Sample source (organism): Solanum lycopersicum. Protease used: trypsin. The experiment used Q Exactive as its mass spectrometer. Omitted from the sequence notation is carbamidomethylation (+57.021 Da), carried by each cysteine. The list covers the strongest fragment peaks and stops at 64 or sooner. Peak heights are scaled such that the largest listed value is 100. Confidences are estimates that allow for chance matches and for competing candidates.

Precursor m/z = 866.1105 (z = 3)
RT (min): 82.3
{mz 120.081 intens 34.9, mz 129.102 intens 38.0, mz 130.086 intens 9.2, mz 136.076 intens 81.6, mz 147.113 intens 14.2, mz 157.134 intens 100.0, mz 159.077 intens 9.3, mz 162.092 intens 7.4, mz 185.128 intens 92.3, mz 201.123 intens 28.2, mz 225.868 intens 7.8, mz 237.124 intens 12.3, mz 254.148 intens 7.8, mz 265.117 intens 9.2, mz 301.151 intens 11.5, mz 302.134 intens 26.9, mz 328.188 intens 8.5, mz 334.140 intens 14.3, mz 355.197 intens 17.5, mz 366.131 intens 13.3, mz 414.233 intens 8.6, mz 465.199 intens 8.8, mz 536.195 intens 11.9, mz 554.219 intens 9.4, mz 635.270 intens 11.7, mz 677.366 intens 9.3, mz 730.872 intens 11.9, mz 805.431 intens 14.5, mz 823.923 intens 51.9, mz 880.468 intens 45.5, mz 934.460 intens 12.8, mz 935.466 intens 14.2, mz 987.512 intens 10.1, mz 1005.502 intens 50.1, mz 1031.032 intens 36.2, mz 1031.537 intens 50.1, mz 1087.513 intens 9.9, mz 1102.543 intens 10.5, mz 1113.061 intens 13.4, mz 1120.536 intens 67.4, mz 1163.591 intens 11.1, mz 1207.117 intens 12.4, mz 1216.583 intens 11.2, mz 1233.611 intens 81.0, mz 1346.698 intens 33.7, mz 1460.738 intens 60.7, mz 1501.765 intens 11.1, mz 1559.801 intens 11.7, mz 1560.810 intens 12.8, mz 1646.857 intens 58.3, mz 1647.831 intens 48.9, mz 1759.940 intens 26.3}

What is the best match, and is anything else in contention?
1. IASTYSDVISVNILDAEQCKELK	0.99

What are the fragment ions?
y1	147.113
y5	677.366
y6	805.431
y7	934.460
y8	1005.502
y9	1120.536
y10	1233.611
y11	1346.698
y12	1460.738
y12^2+	730.872
y13	1559.801
y14	1646.857
y14^2+	823.923
y15	1759.940
y15^2+	880.468
y17^2+	987.512
y18^2+	1031.032
b2	185.128
y1-H2O	129.102
y1-NH3	130.086
y10-NH3	1216.583
b3-H2O	254.148
b4-H2O	355.197
a2	157.134
int AS	159.077
int IS	201.123
int TY-CO	237.124
int TY	265.117
int SVN	301.151
int SDV	302.134
int DVI	328.188
int YSD	366.131
int ISVN	414.233
int YSDV	465.199
imm(Y)	136.076
y7 M+1	935.466
y18^2+ M+1	1031.537
y13 M+1	1560.810

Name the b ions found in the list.
b2.